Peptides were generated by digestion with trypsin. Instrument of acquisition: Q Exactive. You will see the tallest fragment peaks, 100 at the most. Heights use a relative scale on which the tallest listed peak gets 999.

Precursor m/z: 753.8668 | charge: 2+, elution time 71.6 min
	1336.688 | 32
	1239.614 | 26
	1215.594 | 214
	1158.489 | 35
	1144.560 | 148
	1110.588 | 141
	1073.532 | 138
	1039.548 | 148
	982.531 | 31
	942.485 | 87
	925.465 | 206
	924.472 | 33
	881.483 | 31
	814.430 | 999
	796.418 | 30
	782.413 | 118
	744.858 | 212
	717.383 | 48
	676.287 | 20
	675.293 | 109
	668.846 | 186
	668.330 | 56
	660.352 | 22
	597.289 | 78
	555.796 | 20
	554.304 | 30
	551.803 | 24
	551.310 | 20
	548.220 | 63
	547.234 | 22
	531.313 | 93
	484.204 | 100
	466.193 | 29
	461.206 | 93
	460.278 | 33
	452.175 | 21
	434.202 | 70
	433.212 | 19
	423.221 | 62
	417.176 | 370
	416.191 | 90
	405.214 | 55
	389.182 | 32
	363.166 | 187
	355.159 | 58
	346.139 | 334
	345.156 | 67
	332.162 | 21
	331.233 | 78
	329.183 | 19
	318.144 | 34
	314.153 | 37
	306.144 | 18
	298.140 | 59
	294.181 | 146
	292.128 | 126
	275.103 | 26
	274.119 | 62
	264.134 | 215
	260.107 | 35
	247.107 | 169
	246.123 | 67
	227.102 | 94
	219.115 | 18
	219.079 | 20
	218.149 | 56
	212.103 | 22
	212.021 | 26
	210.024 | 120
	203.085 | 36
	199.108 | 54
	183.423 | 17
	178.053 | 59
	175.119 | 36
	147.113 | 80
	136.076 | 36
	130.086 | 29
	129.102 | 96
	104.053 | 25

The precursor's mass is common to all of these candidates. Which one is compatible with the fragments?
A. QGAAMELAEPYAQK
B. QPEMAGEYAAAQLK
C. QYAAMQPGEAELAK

Choose C, QYAAMQPGEAELAK. How many b and y ions match? 1 for A, 2 for B and 15 for C.

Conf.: high, 99%
What each peak is:
- 104.05: immonium M
- 129.10: y1-H2O+
- 130.09: y1-NH3+
- 136.08: immonium Y
- 147.11: y1+
- 203.09: internal AM
- 218.15: y2+
- 260.11: internal MQ
- 264.13: a2+
- 274.12: b2-H2O+
- 275.10: b2-NH3+
- 292.13: b2+
- 306.14: internal YAA
- 331.23: y3+
- 345.16: b3-H2O+
- 346.14: b3-NH3+
- 355.16: internal PGEA
- 363.17: b3+
- 416.19: b4-H2O+
- 417.18: b4-NH3+
- 434.20: b4+
- 460.28: y4+
- 484.20: internal PGEAE
- 531.31: y5+
- 547.23: b5-H2O+
- 548.22: b5-NH3+
- 597.29: internal PGEAEL
- 660.35: y6+
- 675.29: b6-H2O+
- 717.38: y7+
- 744.86: precursor-H2O++
- 796.42: y8-H2O+
- 814.43: y8+
- 924.47: y9-H2O+
- 925.47: y9-NH3+
- 942.49: y9+
- 1073.53: y10+
- 1144.56: y11+
- 1158.49: b11-H2O+
- 1215.59: y12+
Apparently also in the isolation window: GNPEAGTVLDEHIR (2+, m/z 754.38): y1+ 175.12, y4+ 554.30, y6+ 782.41, y7+ 881.48, y8+ 982.53, y9+ 1039.55, y10+ 1110.59, y12+ 1336.69